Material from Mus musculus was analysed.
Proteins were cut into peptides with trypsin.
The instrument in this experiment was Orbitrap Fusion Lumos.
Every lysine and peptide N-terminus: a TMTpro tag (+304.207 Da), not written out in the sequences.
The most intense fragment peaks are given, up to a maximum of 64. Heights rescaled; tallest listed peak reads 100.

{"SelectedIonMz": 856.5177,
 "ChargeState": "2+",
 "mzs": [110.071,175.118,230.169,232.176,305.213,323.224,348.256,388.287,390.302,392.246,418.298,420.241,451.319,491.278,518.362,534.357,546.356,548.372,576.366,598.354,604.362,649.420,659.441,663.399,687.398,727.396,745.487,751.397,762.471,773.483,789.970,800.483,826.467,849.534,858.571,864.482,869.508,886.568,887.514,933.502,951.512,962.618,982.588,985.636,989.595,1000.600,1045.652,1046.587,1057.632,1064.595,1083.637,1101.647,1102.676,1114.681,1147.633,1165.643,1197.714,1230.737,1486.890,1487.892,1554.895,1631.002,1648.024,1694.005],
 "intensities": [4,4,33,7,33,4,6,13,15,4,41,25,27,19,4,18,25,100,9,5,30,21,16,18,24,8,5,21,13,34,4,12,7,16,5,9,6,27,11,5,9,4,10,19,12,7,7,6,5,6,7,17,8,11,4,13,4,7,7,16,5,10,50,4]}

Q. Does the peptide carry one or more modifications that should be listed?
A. Yes (oxidation on M8).

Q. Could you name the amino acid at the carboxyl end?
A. Lysine (K).

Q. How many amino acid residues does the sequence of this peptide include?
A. Residues: 9.

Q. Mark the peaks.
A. 451.319 = y_1 | 598.354 = y_2 | 727.396 = y_3 | 826.467 = y_4 | 418.298 = b_1 | 546.356 = b_2 | 659.441 = b_3 | 773.483 = b_4 | 886.568 = b_5 | 985.636 = b_6 | 1114.681 = b_7 | 534.357 = y_2-64 | 663.399 = y_3-64 | 762.471 = y_4-64 | 989.595 = y_6-64 | 1102.676 = y_7-64 | 1230.737 = y_8-64 | 1197.714 = b_8-64 | 390.302 = a_1 | 518.362 = a_2 | 745.487 = a_4 | 858.571 = a_5 | 305.213 = cleaved tag

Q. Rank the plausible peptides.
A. LQLNIVEM[Oxidation]K
Match confidence: high, 99%

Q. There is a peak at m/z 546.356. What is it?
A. At m/z 546.356: b_2, corresponding to the first 2 residues (LQ), charge 1+.

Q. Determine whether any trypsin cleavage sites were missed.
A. There are none.